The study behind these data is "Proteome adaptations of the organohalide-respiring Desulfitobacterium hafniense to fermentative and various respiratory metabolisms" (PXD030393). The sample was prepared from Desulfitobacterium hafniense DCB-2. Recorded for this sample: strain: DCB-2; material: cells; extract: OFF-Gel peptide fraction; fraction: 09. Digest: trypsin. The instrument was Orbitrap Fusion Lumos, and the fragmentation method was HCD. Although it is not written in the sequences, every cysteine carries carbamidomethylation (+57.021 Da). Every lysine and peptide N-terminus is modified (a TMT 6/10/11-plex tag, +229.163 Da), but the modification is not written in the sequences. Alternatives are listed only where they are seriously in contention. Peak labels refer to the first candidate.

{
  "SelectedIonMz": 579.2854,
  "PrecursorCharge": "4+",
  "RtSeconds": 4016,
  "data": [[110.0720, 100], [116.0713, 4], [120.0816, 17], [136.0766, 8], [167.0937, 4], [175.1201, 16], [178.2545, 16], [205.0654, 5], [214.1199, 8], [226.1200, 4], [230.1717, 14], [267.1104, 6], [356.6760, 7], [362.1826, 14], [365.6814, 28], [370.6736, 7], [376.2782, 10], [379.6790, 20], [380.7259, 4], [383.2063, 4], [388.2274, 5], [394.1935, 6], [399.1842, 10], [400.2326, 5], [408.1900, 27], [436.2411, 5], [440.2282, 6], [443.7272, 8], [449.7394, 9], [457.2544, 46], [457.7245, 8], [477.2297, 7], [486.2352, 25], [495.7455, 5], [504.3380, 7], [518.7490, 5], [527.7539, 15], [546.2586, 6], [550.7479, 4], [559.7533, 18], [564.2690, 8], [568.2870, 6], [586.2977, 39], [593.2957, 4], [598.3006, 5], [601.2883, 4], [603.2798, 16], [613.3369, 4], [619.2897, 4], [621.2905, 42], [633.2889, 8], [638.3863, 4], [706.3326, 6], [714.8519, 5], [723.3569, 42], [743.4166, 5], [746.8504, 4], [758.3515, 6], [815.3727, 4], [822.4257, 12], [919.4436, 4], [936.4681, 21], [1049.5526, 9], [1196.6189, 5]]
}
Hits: not identified